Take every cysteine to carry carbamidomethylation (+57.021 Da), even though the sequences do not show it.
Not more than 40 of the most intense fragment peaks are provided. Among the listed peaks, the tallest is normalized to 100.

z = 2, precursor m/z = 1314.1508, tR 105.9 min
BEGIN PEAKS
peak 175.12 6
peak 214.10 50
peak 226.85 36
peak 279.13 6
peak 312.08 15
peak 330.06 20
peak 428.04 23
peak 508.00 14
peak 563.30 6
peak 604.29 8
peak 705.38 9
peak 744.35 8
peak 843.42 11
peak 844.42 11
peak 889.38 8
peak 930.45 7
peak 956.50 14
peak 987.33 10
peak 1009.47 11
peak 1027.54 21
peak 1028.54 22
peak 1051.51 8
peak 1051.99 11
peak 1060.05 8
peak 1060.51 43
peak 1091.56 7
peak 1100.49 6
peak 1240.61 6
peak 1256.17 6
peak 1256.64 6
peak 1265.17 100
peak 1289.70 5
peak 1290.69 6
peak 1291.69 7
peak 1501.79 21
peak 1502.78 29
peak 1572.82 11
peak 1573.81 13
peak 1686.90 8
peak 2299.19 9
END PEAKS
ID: FPQDGTLEFSDVTVDQTTGSITLR (0.60)
Measured neutral mass: 2626.287 Da
Marked peaks: 175.12 y1, 1091.56 y10, 1291.69 y12, 1240.61 y23^2+

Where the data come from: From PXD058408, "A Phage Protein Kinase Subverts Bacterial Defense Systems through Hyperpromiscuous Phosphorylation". In terms of species, the sample is from Escherichia coli. Sample conditions: material: cells. Proteins were cut into peptides with trypsin. Peptides were fragmented with HCD.